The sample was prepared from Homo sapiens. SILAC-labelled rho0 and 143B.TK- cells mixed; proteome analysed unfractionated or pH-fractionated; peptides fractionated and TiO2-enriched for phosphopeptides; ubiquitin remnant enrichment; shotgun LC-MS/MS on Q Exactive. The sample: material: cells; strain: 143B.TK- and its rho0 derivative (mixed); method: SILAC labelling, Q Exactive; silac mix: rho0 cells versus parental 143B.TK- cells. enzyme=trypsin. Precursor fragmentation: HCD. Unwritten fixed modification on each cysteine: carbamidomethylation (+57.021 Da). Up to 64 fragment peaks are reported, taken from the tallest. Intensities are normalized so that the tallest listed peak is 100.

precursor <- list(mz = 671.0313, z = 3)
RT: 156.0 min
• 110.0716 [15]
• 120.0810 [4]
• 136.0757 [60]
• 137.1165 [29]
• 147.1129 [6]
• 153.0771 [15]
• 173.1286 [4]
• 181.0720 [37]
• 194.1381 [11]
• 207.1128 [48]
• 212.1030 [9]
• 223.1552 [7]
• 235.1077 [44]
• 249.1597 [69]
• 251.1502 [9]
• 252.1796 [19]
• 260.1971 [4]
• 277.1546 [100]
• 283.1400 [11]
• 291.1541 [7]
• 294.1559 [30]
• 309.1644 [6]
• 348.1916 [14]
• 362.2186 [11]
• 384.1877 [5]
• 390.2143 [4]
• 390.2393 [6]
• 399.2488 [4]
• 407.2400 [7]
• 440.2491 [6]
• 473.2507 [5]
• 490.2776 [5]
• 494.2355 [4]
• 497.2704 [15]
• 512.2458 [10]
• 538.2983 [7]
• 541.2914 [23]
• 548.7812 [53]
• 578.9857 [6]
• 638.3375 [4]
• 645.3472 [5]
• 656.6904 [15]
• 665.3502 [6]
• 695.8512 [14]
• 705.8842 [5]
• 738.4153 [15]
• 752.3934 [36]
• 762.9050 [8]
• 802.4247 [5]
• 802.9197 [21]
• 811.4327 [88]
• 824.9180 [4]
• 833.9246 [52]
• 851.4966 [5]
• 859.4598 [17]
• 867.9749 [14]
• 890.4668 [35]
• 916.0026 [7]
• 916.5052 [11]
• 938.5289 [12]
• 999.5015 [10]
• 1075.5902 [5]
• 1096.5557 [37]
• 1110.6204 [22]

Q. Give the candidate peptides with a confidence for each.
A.
1. YLIPNATQPESKVFYLK 0.90

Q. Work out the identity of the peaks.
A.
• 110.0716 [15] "unknown"
• 120.0810 [4] "imm. F"
• 136.0757 [60] "imm. Y"
• 137.1165 [29] "unknown"
• 147.1129 [6] "y1"
• 153.0771 [15] "unknown"
• 173.1286 [4] "unknown"
• 181.0720 [37] "unknown"
• 194.1381 [11] "unknown"
• 207.1128 [48] "unknown"
• 212.1030 [9] "unknown"
• 223.1552 [7] "unknown"
• 235.1077 [44] "unknown"
• 249.1597 [69] "a2"
• 251.1502 [9] "unknown"
• 252.1796 [19] "unknown"
• 260.1971 [4] "y2"
• 277.1546 [100] "b2"
• 283.1400 [11] "internal PNA"
• 291.1541 [7] "unknown"
• 294.1559 [30] "unknown"
• 309.1644 [6] "unknown"
• 348.1916 [14] "unknown"
• 362.2186 [11] "unknown"
• 384.1877 [5] "internal PNAT"
• 390.2143 [4] "unknown"
• 390.2393 [6] "b3"
• 399.2488 [4] "y6++"
• 407.2400 [7] "unknown"
• 440.2491 [6] "unknown"
• 473.2507 [5] "unknown"
• 490.2776 [5] "unknown"
• 494.2355 [4] "unknown"
• 497.2704 [15] "unknown"
• 512.2458 [10] "internal PNATQ"
• 538.2983 [7] "internal KVFY"
• 541.2914 [23] "y14+++"
• 548.7812 [53] "unknown"
• 578.9857 [6] "y15+++"
• 638.3375 [4] "unknown"
• 645.3472 [5] "unknown"
• 656.6904 [15] "unknown"
• 665.3502 [6] "unknown"
• 695.8512 [14] "unknown"
• 705.8842 [5] "y12++"
• 738.4153 [15] "unknown"
• 752.3934 [36] "unknown"
• 762.9050 [8] "y13++"
• 802.4247 [5] "y14-H2O++"
• 802.9197 [21] "y14-NH3++"
• 811.4327 [88] "y14++"
• 824.9180 [4] "unknown"
• 833.9246 [52] "unknown"
• 851.4966 [5] "unknown"
• 859.4598 [17] "y15-NH3++"
• 867.9749 [14] "y15++"
• 890.4668 [35] "unknown"
• 916.0026 [7] "y16-NH3++"
• 916.5052 [11] "y16-NH3++ isotope"
• 938.5289 [12] "unknown"
• 999.5015 [10] "unknown"
• 1075.5902 [5] "unknown"
• 1096.5557 [37] "unknown"
• 1110.6204 [22] "y9"